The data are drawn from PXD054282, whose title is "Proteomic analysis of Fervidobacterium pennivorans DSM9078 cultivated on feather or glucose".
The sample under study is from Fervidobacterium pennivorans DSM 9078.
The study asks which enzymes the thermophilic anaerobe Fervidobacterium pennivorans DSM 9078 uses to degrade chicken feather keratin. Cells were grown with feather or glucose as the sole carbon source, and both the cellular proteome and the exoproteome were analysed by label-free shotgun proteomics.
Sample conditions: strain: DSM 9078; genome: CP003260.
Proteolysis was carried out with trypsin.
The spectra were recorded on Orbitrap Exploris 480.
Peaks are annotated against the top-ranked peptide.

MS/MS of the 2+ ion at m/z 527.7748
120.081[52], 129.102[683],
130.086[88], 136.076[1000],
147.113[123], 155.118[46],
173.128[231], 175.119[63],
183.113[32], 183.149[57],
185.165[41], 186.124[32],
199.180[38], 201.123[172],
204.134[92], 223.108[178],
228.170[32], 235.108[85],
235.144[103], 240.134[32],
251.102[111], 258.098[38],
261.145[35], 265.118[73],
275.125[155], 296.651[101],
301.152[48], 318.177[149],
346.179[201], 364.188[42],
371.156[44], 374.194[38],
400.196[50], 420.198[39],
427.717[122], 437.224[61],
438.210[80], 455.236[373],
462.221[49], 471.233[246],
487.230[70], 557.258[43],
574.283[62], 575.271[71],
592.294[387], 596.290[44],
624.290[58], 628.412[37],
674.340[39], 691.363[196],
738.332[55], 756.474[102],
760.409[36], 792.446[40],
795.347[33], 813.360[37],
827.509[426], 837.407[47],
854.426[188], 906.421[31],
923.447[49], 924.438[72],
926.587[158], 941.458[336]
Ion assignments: y1 at 147.113, y2 at 204.134, y3 at 318.177, y4 at 455.236, y5 at 592.294, y5^2 at 296.651, y6 at 691.363, y7 at 854.426, y7^2 at 427.717, y8 at 941.458, y8^2 at 471.233, b2 at 201.123, b3 at 364.188, y1-H2O at 129.102, y1-NH3 at 130.086, y2-H2O at 186.124, y3-NH3 at 301.152, y4-H2O at 437.224, y4-NH3 at 438.210, y5-NH3 at 575.271, y6-NH3 at 674.340, y7-NH3 at 837.407, y8-H2O at 923.447, y8-NH3 at 924.438, b2-H2O at 183.113, a2 at 173.128, int(SY-CO) at 223.108, int(SY) at 251.102, int(HH) at 275.125, int(VHH) at 374.194, int(YVH) at 400.196, int(SYVH) at 487.230, imm. Y at 136.076
Likeliest peptide: ISYVHHNGK (very high, 99%)
PTMs: none; Molecular formula: C47H71N15O13; Theoretical neutral mass: 1053.5356 Da; Mass error: -0.5 ppm; Taxon: Fervidobacterium pennivorans; Measured neutral mass: 1053.535 Da; Cleavage: one end was not made by the enzyme; Stretches of unproven order: none